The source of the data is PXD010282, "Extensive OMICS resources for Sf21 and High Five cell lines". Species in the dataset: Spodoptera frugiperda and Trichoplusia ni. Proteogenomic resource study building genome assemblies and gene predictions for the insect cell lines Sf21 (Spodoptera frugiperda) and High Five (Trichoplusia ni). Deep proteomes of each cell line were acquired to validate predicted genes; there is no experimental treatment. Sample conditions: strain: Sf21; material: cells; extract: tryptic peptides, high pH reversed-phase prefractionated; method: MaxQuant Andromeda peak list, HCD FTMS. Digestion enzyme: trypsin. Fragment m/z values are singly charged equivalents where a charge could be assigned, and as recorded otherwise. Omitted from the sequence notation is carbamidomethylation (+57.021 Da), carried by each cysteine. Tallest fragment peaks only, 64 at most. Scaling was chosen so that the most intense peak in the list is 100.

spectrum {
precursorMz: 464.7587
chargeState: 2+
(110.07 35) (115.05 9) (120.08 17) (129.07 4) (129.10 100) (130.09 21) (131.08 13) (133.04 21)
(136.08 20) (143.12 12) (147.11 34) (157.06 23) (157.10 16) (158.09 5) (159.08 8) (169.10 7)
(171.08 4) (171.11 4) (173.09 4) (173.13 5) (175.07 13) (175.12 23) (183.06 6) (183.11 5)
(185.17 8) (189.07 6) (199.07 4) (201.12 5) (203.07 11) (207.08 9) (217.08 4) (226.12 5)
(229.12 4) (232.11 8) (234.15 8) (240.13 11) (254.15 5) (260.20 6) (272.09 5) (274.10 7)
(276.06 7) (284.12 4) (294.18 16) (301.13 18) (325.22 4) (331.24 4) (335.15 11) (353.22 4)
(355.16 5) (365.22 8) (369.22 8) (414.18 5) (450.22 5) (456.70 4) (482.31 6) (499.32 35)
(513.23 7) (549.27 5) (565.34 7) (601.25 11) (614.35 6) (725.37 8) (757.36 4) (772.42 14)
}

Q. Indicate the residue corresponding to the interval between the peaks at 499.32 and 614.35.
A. Here the gap is 115.03, a match for aspartate (D) with its residue mass of 115.03.

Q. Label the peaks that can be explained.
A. 147.11: y1; 260.20: y2; 331.24: y3; 499.32: y5; 614.35: y6; 772.42: y8; 157.10: b2; 130.09: y1-NH3; 226.12: b3-H2O; 129.10: a2; 240.13: int. PAA; 274.10: int. SAD; 284.12: int. ADP; 353.22: int. PAAL; 355.16: int. ADPA

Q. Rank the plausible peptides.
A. GVSADPAALK (firm, 99%)